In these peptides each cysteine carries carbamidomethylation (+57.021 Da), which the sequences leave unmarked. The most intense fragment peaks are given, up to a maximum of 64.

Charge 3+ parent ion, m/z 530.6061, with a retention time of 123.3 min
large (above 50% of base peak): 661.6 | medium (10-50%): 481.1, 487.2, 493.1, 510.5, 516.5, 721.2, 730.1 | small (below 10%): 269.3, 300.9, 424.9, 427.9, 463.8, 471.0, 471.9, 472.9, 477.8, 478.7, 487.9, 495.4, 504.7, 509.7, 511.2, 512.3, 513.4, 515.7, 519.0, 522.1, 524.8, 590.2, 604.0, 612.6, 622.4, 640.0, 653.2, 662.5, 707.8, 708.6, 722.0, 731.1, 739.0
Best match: no peptide assigned

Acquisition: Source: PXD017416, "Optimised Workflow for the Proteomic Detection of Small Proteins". Species of origin: Bacillus subtilis subsp. subtilis str. 168. Sample conditions: strain: 168 trp+; material: cells; extract: Lys-C digest; method: LTQ Orbitrap Elite, CID. How were the ions fragmented? By CID. Expect fragment mass errors of up to 0.5 m/z.